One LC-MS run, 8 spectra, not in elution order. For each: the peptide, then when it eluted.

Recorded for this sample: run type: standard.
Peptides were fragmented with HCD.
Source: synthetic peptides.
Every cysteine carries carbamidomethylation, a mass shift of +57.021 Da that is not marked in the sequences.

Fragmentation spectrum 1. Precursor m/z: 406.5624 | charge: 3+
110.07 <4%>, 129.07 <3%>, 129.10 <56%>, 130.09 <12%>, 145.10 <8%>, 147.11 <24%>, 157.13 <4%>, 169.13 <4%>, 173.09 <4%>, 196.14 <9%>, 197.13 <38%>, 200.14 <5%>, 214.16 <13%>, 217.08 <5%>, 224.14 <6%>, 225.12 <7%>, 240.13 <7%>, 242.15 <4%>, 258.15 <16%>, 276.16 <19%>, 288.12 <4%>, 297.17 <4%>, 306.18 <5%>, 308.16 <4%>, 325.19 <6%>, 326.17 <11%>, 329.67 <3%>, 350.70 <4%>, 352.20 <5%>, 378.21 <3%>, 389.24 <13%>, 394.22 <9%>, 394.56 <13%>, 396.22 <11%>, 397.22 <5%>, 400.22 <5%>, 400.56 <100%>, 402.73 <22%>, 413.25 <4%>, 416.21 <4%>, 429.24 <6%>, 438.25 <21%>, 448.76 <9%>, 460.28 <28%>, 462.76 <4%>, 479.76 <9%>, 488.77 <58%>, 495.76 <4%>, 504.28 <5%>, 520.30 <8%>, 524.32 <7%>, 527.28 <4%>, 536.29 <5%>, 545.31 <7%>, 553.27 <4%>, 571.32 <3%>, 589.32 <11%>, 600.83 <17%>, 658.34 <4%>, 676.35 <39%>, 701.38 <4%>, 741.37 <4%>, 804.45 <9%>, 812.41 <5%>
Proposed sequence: QLTAKSEAIEK
Estimated probability: 99%
Alternative assignments: -
Peaks accounted for: 147.11 (y1), 276.16 (y2), 389.24 (y3), 460.28 (y4), 589.32 (y5), 676.35 (y6), 804.45 (y7), 402.73 (y7 2+), 438.25 (y8 2+), 488.77 (y9 2+), 545.31 (y10 2+), 242.15 (b2), 536.29 (b10 2+), 129.10 (y1-H2O), 130.09 (y1-NH3), 258.15 (y2-H2O), 658.34 (y6-H2O), 329.67 (y6-H2O 2+), 394.22 (y7-NH3 2+), 429.24 (y8-H2O 2+), 479.76 (y9-H2O 2+), 224.14 (b2-H2O), 225.12 (b2-NH3), 325.19 (b3-H2O), 326.17 (b3-NH3), 396.22 (b4-H2O), 524.32 (b5-H2O), 306.18 (b6-H2O 2+), 741.37 (b7-NH3), 812.41 (b8-NH3), 462.76 (b9-H2O 2+), 527.28 (b10-H2O 2+), 214.16 (a2), 400.56 (precursor-H2O 3+), 145.10 (internal TA-CO), 173.09 (internal TA), 200.14 (internal AK), 217.08 (internal SE), 288.12 (internal SEA), 416.21 (internal AKSE)
Recorded at 16.9 min

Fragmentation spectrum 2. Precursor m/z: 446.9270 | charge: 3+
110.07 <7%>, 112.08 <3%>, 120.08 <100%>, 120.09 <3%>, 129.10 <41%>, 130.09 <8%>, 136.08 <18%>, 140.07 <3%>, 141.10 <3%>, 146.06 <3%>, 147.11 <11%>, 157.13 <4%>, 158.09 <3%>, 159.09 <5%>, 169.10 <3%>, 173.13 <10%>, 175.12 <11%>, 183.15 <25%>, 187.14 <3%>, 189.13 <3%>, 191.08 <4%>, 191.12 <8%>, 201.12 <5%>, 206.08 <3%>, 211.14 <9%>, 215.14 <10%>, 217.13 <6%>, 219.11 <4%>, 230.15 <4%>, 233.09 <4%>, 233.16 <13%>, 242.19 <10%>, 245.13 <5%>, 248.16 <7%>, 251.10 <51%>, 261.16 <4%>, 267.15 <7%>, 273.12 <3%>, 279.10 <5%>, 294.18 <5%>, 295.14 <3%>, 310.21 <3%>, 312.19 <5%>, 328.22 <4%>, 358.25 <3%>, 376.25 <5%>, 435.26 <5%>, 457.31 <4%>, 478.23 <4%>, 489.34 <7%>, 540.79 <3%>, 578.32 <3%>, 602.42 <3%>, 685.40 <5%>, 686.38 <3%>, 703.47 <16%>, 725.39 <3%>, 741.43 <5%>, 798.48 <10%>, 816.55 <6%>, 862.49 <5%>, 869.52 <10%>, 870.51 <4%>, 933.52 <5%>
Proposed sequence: DYFPITILKTK
Estimated probability: 99%
Alternative assignments: -
Peaks accounted for: 147.11 (y1), 248.16 (y2), 376.25 (y3), 489.34 (y4), 602.42 (y5), 703.47 (y6), 816.55 (y7), 457.31 (y8 2+), 279.10 (b2), 129.10 (y1-H2O), 130.09 (y1-NH3), 230.15 (y2-H2O), 358.25 (y3-H2O), 251.10 (a2), 183.15 (internal PI-CO), 187.14 (internal IT-CO), 211.14 (internal PI), 215.14 (internal IT), 217.13 (internal FP-CO), 242.19 (internal LK), 245.13 (internal FP), 294.18 (internal PIT-H2O), 310.21 (internal ITI-H2O), 312.19 (internal PIT), 328.22 (internal ITI), 120.08 (F immonium), 136.08 (Y immonium)
Recorded at 47.0 min

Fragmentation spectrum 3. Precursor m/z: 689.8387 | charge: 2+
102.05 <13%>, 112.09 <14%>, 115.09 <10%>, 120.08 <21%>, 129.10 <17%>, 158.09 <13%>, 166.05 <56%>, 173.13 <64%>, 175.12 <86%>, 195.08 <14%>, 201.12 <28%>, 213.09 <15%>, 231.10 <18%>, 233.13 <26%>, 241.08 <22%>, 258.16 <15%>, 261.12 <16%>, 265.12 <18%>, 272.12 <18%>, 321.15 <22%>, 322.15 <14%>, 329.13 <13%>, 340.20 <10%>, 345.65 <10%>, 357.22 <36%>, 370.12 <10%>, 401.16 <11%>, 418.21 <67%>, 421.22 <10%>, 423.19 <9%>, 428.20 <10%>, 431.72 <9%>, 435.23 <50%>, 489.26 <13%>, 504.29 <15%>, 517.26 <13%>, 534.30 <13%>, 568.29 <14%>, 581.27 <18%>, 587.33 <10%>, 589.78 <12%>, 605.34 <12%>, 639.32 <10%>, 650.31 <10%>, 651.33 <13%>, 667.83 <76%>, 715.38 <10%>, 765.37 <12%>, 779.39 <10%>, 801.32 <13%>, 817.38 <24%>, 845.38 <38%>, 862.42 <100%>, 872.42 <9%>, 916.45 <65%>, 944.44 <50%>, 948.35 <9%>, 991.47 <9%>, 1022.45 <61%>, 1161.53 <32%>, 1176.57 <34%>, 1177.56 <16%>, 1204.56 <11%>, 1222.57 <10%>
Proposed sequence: TVRCPCAVPYR
Estimated probability: 99%
Alternative assignments: -
Peaks accounted for: 175.12 (y1), 435.23 (y3), 534.30 (y4), 605.34 (y5), 765.37 (y6), 862.42 (y7), 431.72 (y7 2+), 1022.45 (y8), 589.78 (y9 2+), 639.32 (y10 2+), 201.12 (b2), 357.22 (b3), 517.26 (b4), 845.38 (b7), 423.19 (b7 2+), 944.44 (b8), 1204.56 (b10), 158.09 (y1-NH3), 321.15 (y2-NH3), 418.21 (y3-NH3), 1161.53 (y9-NH3), 581.27 (y9-NH3 2+), 340.20 (b3-NH3), 173.13 (a2), 489.26 (a4), 817.38 (a7), 916.45 (a8), 1176.57 (a10), 233.13 (internal PY-CO), 261.12 (internal PY), 329.13 (internal PCA), 428.20 (internal PCAV), 112.09 (R-NH3 immonium)
Recorded at 21.6 min

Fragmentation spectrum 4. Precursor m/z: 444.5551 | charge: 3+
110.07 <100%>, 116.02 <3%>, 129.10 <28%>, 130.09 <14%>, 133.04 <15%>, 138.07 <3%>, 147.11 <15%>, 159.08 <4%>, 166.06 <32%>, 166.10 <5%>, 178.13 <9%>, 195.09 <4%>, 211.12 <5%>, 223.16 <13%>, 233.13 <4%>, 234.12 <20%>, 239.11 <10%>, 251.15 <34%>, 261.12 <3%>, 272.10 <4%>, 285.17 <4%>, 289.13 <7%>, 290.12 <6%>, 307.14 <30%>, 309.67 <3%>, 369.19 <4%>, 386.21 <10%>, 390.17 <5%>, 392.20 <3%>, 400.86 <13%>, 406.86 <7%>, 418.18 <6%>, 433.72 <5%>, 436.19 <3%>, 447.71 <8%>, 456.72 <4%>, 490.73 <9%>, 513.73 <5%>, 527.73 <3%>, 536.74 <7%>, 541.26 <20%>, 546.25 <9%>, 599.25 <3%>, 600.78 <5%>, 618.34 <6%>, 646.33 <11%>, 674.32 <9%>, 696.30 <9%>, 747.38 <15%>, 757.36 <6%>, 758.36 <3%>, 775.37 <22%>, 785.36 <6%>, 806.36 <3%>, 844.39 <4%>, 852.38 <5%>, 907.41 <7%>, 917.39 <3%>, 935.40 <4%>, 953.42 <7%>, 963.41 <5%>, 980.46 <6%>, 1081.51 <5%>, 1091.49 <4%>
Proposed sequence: IHTGARPYECK
Estimated probability: 99%
Alternative assignments: -
Peaks accounted for: 147.11 (y1), 307.14 (y2), 436.19 (y3), 599.25 (y4), 696.30 (y5), 980.46 (y8), 490.73 (y8 2+), 1081.51 (y9), 541.26 (y9 2+), 406.86 (y10 3+), 251.15 (b2), 129.10 (y1-H2O), 130.09 (y1-NH3), 289.13 (y2-H2O), 290.12 (y2-NH3), 418.18 (y3-H2O), 600.78 (y10-H2O 2+), 223.16 (a2), 159.08 (internal TG), 211.12 (internal HT-CO), 233.13 (internal PY-CO), 239.11 (internal HT), 261.12 (internal PY), 285.17 (internal GAR), 386.21 (internal TGAR), 390.17 (internal PYE), 110.07 (H immonium), 133.04 (C(cam) immonium)
Recorded at 12.6 min

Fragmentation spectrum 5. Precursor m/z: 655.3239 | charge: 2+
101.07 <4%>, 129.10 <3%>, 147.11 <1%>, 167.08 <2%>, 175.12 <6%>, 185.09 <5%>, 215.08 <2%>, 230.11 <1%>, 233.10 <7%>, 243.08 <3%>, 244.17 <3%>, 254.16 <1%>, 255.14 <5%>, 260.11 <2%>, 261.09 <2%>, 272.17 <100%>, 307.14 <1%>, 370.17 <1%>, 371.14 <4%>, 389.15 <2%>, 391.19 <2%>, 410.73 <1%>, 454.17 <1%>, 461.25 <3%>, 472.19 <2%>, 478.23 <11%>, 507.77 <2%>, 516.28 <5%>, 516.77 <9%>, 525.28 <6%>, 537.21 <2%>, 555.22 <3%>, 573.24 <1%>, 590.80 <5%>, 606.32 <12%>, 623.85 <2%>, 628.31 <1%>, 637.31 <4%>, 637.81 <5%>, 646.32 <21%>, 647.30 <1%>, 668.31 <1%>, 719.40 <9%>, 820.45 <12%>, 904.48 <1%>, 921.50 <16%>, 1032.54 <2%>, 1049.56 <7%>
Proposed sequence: EMQTTLKSSER
Estimated probability: 99%
Alternative assignments: -
Peaks accounted for: 175.12 (y1), 391.19 (y3), 478.23 (y4), 606.32 (y5), 719.40 (y6), 820.45 (y7), 410.73 (y7 2+), 921.50 (y8), 461.25 (y8 2+), 1049.56 (y9), 525.28 (y9 2+), 590.80 (y10 2+), 261.09 (b2), 389.15 (b3), 904.48 (y8-NH3), 1032.54 (y9-NH3), 516.28 (y9-H2O 2+), 516.77 (y9-NH3 2+), 243.08 (b2-H2O), 371.14 (b3-H2O), 472.19 (b4-H2O), 573.24 (b5-H2O), 233.10 (a2), 646.32 (precursor-H2O 2+), 230.11 (internal QT), 260.11 (internal MQ), 101.07 (Q immonium)
Recorded at 16.4 min

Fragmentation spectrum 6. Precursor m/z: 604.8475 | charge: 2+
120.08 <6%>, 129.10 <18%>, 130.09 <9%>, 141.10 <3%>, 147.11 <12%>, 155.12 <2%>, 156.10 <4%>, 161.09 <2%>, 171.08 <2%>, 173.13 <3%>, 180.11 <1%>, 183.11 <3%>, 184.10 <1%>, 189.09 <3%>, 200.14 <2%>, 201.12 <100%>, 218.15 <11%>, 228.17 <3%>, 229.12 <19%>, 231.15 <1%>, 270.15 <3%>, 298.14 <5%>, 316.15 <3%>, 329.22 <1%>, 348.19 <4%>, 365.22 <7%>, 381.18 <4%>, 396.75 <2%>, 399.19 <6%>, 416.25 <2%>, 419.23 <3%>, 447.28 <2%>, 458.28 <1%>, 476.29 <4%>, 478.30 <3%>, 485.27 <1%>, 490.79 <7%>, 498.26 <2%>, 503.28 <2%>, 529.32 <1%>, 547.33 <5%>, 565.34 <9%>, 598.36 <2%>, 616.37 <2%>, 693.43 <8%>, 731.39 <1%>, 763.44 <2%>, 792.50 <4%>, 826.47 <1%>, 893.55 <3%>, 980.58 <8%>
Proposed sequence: DISTVKSLFAK
Estimated probability: 99%
Alternative assignments: -
Peaks accounted for: 147.11 (y1), 218.15 (y2), 365.22 (y3), 478.30 (y4), 565.34 (y5), 693.43 (y6), 792.50 (y7), 396.75 (y7 2+), 893.55 (y8), 447.28 (y8 2+), 980.58 (y9), 490.79 (y9 2+), 229.12 (b2), 316.15 (b3), 731.39 (b7), 129.10 (y1-H2O), 130.09 (y1-NH3), 200.14 (y2-H2O), 348.19 (y3-NH3), 298.14 (b3-H2O), 399.19 (b4-H2O), 498.26 (b5-H2O), 826.47 (b8-H2O), 201.12 (a2), 161.09 (internal ST-CO), 171.08 (internal ST-H2O), 189.09 (internal ST), 228.17 (internal VK), 329.22 (internal TVK), 416.25 (internal STVK), 419.23 (internal SLFA), 476.29 (internal KSLF), 120.08 (F immonium)
Recorded at 39.5 min

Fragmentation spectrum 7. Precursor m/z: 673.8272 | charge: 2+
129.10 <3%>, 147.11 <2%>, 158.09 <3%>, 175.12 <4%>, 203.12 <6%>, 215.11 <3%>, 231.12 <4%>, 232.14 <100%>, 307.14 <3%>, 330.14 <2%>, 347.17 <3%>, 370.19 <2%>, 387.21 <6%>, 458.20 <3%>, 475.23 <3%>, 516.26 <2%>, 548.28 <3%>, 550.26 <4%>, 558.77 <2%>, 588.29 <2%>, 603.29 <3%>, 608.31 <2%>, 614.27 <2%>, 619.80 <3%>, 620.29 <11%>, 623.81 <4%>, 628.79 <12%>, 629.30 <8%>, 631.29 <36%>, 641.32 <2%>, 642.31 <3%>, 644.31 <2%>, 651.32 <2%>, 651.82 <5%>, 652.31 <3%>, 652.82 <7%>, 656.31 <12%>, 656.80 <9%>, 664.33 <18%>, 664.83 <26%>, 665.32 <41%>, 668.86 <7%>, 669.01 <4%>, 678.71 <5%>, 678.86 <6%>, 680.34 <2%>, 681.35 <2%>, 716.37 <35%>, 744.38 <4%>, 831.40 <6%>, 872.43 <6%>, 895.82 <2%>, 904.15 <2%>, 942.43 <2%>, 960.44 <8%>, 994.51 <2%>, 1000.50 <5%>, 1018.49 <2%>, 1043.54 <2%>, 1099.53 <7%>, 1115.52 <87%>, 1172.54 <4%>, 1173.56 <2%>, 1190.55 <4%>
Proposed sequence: MVREDLQQDGR
Estimated probability: 99%
Alternative assignments: -
Peaks accounted for: 175.12 (y1), 232.14 (y2), 347.17 (y3), 475.23 (y4), 603.29 (y5), 716.37 (y6), 831.40 (y7), 960.44 (y8), 558.77 (y9 2+), 608.31 (y10 2+), 231.12 (b2), 387.21 (b3), 516.26 (b4), 631.29 (b5), 744.38 (b6), 872.43 (b7), 1000.50 (b8), 1115.52 (b9), 1172.54 (b10), 158.09 (y1-NH3), 215.11 (y2-NH3), 330.14 (y3-NH3), 458.20 (y4-NH3), 942.43 (y8-H2O), 1099.53 (y9-NH3), 550.26 (y9-NH3 2+), 370.19 (b3-NH3), 614.27 (b5-NH3), 307.14 (b5-H2O 2+), 203.12 (a2), 664.83 (precursor-H2O 2+), 665.32 (precursor-NH3 2+)
Recorded at 17.7 min

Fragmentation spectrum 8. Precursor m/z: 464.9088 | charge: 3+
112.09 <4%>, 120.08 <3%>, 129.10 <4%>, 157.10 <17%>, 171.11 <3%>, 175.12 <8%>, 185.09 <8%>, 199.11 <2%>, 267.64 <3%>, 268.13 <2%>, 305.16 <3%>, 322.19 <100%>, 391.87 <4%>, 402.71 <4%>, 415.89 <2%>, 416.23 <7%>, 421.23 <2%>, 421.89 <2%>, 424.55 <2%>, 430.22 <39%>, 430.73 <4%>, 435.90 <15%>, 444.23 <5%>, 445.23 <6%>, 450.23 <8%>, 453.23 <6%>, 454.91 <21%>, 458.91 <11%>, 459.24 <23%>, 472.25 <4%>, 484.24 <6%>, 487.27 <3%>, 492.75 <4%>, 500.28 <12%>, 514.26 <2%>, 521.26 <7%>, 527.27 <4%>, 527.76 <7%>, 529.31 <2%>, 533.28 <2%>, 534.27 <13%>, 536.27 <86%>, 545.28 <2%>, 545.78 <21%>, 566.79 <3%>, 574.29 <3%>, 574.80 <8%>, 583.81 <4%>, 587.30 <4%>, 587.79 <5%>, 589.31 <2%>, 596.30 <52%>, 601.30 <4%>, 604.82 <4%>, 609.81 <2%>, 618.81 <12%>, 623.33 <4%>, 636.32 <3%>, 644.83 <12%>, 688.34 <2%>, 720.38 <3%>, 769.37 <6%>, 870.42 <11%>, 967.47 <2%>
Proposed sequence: SPTFRNRPDFR
Estimated probability: 98%
Alternative assignments: -
Peaks accounted for: 175.12 (y1), 322.19 (y2), 534.27 (y4), 267.64 (y4 2+), 402.71 (y6 2+), 604.82 (y9 2+), 435.90 (y10 3+), 185.09 (b2), 589.31 (b5), 536.27 (b9 2+), 609.81 (b10 2+), 305.16 (y2-NH3), 472.25 (y7-NH3 2+), 545.78 (y8-NH3 2+), 596.30 (y9-NH3 2+), 644.83 (y10-NH3 2+), 268.13 (b3-H2O), 421.23 (b7-H2O 2+), 527.27 (b9-H2O 2+), 527.76 (b9-NH3 2+), 601.30 (b10-NH3 2+), 157.10 (a2), 458.91 (precursor-H2O 3+), 459.24 (precursor-NH3 3+), 171.11 (internal PT-CO), 199.11 (internal PT), 112.09 (R-NH3 immonium), 120.08 (F immonium)
Recorded at 21.1 min